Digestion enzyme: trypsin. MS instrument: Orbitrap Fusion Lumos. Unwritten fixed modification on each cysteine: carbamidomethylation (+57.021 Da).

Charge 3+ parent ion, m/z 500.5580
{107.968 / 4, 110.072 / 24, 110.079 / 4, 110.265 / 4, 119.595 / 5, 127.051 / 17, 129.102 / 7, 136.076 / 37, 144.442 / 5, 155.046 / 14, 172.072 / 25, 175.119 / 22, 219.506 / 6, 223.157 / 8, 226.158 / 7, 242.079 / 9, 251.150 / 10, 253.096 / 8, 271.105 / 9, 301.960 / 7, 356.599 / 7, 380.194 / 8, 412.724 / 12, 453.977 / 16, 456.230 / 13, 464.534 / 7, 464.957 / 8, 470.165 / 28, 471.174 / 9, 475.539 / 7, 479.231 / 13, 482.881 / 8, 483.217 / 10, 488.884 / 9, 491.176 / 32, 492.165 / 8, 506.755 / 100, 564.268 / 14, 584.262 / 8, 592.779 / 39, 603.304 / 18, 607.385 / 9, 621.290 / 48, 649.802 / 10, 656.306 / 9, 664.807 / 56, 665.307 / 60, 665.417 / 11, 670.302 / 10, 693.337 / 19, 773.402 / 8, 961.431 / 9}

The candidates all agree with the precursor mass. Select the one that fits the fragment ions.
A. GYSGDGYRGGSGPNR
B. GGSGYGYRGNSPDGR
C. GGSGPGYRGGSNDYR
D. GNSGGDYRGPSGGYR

Best fit: D
The matched b and y ions number 1 for A, 3 for B, 3 for C and 8 for D.

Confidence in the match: very high
Fragment annotation: [(136.076, "imm(Y)"), (155.046, "b2-NH3"), (172.072, "b2"), (175.119, "y1"), (242.079, "b3-NH3"), (470.165, "b6-H2O"), (506.755, "y9++"), (564.268, "y10++"), (584.262, "y11-NH3++"), (592.779, "y11++"), (621.290, "y12++"), (664.807, "y13++"), (665.307, "y13++ 13C"), (693.337, "y7")]